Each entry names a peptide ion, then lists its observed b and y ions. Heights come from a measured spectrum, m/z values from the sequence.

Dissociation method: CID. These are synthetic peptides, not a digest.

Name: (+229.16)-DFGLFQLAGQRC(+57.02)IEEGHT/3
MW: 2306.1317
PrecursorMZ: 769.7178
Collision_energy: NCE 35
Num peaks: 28
257.124 4 y2
314.146 4 y3
345.197 12 b1
443.188 6 y4
492.266 4 b2
572.231 4 y5
593.767 2 y10²⁺
662.371 40 b4
731.904 6 b11²⁺
749.857 4 y13²⁺
809.440 15 b5
823.391 4 y14²⁺
845.346 4 y7
868.461 33 b13²⁺
908.444 2 y16²⁺
932.982 73 b14²⁺
937.498 31 b6
981.978 4 y17²⁺
997.504 81 b15²⁺
1001.447 6 y8
1026.015 100 b16²⁺
1050.582 12 b7
1094.544 2 b17²⁺
1121.619 10 b8
1178.641 4 b9
1186.527 8 y10
1257.564 6 y11
1306.699 2 b10

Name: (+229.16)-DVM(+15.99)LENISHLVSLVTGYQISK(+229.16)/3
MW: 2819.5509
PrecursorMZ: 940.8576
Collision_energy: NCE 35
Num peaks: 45
345.197 3 b1
376.276 19 y1
444.266 2 b2
462.771 2 y6²⁺
463.308 23 y2
513.295 3 y7²⁺
576.392 22 y3
591.301 5 b3
619.371 6 y9²⁺
642.826 42 b9²⁺
662.887 5 y10²⁺
699.368 64 b10²⁺
704.385 32 b4
712.422 3 y11²⁺
748.903 100 b11²⁺
768.964 6 y12²⁺
792.419 39 b12²⁺
833.428 10 b5
837.493 7 y13²⁺
848.961 19 b13²⁺
867.514 39 y5
881.009 8 y14²⁺
898.495 97 b14²⁺
924.535 65 y6
947.471 5 b6
949.019 7 b15²⁺
977.529 23 b16²⁺
994.573 6 y16²⁺
1025.583 90 y7
1059.094 27 y17²⁺
1060.555 22 b7
1115.636 5 y18²⁺
1123.090 23 b18²⁺
1124.651 52 y8
1147.587 17 b8
1179.632 42 b19²⁺
1223.148 14 b20²⁺
1237.735 11 y9
1238.688 8 y20²⁺
1284.646 3 b9
1324.767 33 y10
1397.730 2 b10
1423.836 14 y11
1496.798 5 b11
1536.920 5 y12

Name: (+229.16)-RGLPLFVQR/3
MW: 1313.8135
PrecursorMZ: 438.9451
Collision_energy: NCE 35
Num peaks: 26
175.119 27 y1
193.639 11 b1²⁺
201.627 2 y3²⁺
222.150 22 b2²⁺
275.161 4 y4²⁺
278.692 16 b3²⁺
303.178 18 y2
327.218 24 b4²⁺
380.229 23 y6²⁺
383.760 48 b5²⁺
386.271 3 b1
402.246 42 y3
443.293 16 b2
457.295 99 b6²⁺
506.829 52 b7²⁺
549.314 100 y4
556.377 20 b3
570.858 53 b8²⁺
653.430 1 b4
662.398 20 y5
759.451 29 y6
766.514 11 b5
872.535 4 y7
913.582 13 b6
929.557 3 y8
1012.651 6 b7

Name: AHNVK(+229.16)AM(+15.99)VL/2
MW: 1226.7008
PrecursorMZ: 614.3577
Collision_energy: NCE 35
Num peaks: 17
209.103 13 b2
323.146 8 b3
378.206 4 y3
390.240 7 b5²⁺
422.215 9 b4
425.758 14 b6²⁺
449.243 5 y4
453.288 3 y6²⁺
499.276 41 b7²⁺
510.310 3 y7²⁺
548.810 100 b8²⁺
578.839 9 y8²⁺
779.473 11 b5
806.501 15 y5
850.510 8 b6
905.569 10 y6
1019.612 30 y7

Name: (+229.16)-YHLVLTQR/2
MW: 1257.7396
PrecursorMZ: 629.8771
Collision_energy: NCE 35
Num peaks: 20
303.178 3 y2
308.692 1 y5²⁺
365.235 26 y6²⁺
371.726 19 b4²⁺
393.234 64 b1
404.225 10 y3
428.268 31 b5²⁺
433.764 11 y7²⁺
478.792 70 b6²⁺
517.309 25 y4
530.292 70 b2
542.821 10 b7²⁺
616.378 45 y5
643.377 37 b3
729.462 43 y6
742.445 56 b4
855.529 37 b5
866.521 100 y7
956.577 16 b6
1084.635 18 b7

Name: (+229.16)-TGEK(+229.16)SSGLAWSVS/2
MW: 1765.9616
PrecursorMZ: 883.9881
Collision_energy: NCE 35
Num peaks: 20
331.218 2 b1
478.230 1 y4
517.282 7 b3
524.806 4 b6²⁺
553.316 8 b7²⁺
609.858 35 b8²⁺
645.377 74 b9²⁺
738.417 55 b10²⁺
781.933 86 b11²⁺
806.404 3 y8
831.467 100 b12²⁺
874.540 12 b4
961.572 3 b5
1048.604 3 b6
1105.625 3 b7
1218.709 8 b8
1250.694 5 y10
1289.747 12 b9
1436.758 3 y12
1475.826 2 b10

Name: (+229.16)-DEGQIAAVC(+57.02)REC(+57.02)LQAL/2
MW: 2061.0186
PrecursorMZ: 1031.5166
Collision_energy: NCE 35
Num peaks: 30
345.197 21 b1
474.240 18 b2
531.261 8 b3
659.320 48 b4
665.343 7 b10²⁺
702.360 1 y12²⁺
729.864 10 b11²⁺
772.404 37 b5
794.900 1 y14²⁺
809.879 27 b12²⁺
843.441 42 b6
859.422 2 y15²⁺
866.421 21 b13²⁺
889.456 9 y7
914.478 41 b7
930.451 100 b14²⁺
965.969 49 b15²⁺
1013.547 25 b8
1049.487 25 y8
1148.555 22 y9
1173.577 7 b9
1219.592 33 y10
1290.629 52 y11
1329.678 3 b10
1403.713 19 y12
1458.721 4 b11
1531.772 4 y13
1588.793 25 y14
1717.836 23 y15
1731.836 4 b13

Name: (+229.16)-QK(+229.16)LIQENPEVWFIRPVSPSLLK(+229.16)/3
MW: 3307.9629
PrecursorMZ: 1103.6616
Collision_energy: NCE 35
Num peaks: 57
358.229 4 b1
376.276 33 y1
414.789 4 b3²⁺
471.331 5 b4²⁺
486.818 2 y7²⁺
489.360 16 y2
535.360 9 b5²⁺
599.882 15 b6²⁺
602.444 5 y3
613.395 4 y9²⁺
656.903 33 b7²⁺
669.937 9 y10²⁺
689.476 4 y4
705.429 9 b8²⁺
715.487 29 b2
743.471 20 y11²⁺
769.951 35 b9²⁺
786.529 24 y5
819.485 42 b10²⁺
828.571 29 b3
836.511 25 y12²⁺
873.561 20 y6
886.045 58 y13²⁺
912.525 22 b11²⁺
941.655 36 b4
950.567 4 y14²⁺
972.629 15 y7
986.059 29 b12²⁺
999.093 55 y15²⁺
1042.601 20 b13²⁺
1056.114 62 y16²⁺
1069.713 100 b5
1120.651 47 b14²⁺
1169.178 5 b15²⁺
1184.665 51 y18²⁺
1198.756 33 b6
1218.712 13 b16²⁺
1225.783 16 y9
1241.207 27 y19²⁺
1262.228 16 b17²⁺
1297.749 31 y20²⁺
1310.754 4 b18²⁺
1312.799 44 b7
1338.867 5 y10
1354.270 18 b19²⁺
1409.852 18 b8
1410.812 31 b20²⁺
1467.354 87 b21²⁺
1476.378 29 y21²⁺
1485.935 11 y11
1538.894 36 b9
1637.963 16 b10
1672.015 9 y12
1771.083 4 y13
1824.042 9 b11
1971.110 2 b12
1997.179 5 y15

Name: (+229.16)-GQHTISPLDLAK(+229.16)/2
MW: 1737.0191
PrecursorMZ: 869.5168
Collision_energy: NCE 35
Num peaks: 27
287.192 2 b1
376.276 36 y1
415.250 18 b2
427.240 1 b6²⁺
447.313 16 y2
486.800 1 y7²⁺
532.309 6 b8²⁺
552.309 20 b3
560.397 100 y3
589.822 4 b9²⁺
646.364 1 b10²⁺
653.357 33 b4
662.395 2 y10²⁺
675.424 16 y4
681.883 2 b11²⁺
766.441 62 b5
788.508 4 y5
853.473 38 b6
885.561 60 y6
972.593 85 y7
1063.610 8 b8
1085.677 38 y8
1178.637 98 b9
1186.724 34 y9
1291.721 12 b10
1323.783 15 y10
1362.758 25 b11

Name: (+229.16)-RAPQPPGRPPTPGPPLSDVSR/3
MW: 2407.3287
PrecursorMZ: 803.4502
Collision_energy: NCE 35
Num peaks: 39
341.714 1 b4²⁺
361.219 18 y3
386.271 6 b1
387.211 1 y7²⁺
435.738 1 y8²⁺
457.308 2 b2
512.775 3 y10²⁺
545.328 9 b8²⁺
554.361 1 b3
563.278 2 y5
611.825 1 y12²⁺
642.380 1 b10²⁺
660.351 10 y13²⁺
676.362 2 y6
682.420 6 b4
692.904 5 b11²⁺
738.402 3 y14²⁺
741.431 3 b12²⁺
766.913 37 y15²⁺
769.941 11 b13²⁺
773.415 2 y7
779.473 13 b5
815.439 1 y16²⁺
863.965 11 y17²⁺
866.994 1 b15²⁺
870.468 3 y8
923.536 2 b16²⁺
927.489 3 y9
933.547 2 b7
967.052 4 b17²⁺
976.521 26 y19²⁺
1012.040 28 y20²⁺
1024.542 100 y10
1074.100 4 b19²⁺
1089.648 4 b8
1117.616 10 b20²⁺
1125.590 6 y11
1222.643 1 y12
1319.695 13 y13

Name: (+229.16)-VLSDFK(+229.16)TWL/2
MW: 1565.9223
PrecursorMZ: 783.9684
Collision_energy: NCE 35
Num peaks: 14
329.239 30 b1
442.323 17 b2
529.355 9 b3
574.858 31 b6²⁺
625.381 50 b7²⁺
644.382 100 b4
718.421 56 b8²⁺
776.487 9 y4
791.450 3 b5
923.555 91 y5
1038.582 13 y6
1125.614 37 y7
1148.708 2 b6
1238.698 43 y8